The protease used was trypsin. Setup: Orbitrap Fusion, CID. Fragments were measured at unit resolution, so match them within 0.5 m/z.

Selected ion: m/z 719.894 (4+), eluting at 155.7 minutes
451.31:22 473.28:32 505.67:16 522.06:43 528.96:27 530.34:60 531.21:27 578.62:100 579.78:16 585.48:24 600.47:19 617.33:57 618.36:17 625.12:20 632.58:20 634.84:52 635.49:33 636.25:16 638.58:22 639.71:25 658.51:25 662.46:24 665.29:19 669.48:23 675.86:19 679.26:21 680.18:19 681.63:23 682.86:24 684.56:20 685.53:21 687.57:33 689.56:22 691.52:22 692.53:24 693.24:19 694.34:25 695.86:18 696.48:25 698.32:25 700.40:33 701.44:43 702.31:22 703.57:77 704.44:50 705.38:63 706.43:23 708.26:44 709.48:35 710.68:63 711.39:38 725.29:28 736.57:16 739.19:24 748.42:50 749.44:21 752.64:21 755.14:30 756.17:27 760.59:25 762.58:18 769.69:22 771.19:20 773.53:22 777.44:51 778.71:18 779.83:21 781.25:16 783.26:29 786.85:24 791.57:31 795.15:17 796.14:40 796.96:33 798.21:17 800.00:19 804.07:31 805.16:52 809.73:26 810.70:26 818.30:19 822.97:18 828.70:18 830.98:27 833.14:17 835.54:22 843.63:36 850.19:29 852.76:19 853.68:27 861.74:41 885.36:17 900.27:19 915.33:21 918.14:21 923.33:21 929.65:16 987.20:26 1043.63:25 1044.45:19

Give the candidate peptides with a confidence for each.
- (tmtpro)-LLTAPELILDQWFQLSSSGPNSR, 99%

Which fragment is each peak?
473.28 is y4+ | 530.34 is y5+ | 617.33 is y6+ | 704.44 is y7+ | 791.57 is y8+ | 805.16 is y14++ | 861.74 is y15++ | 918.14 is y16++ | 632.58 is b3+ | 703.57 is b4+ | 929.65 is b6+ | 923.33 is b13++ | 987.20 is b14++ | 1043.63 is b15++ | 685.53 is b4-H2O+ | 531.21 is y5+ M+1 | 618.36 is y6+ M+1

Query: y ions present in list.
y4, y5, y6, y7, y8, y14, y15 and y16.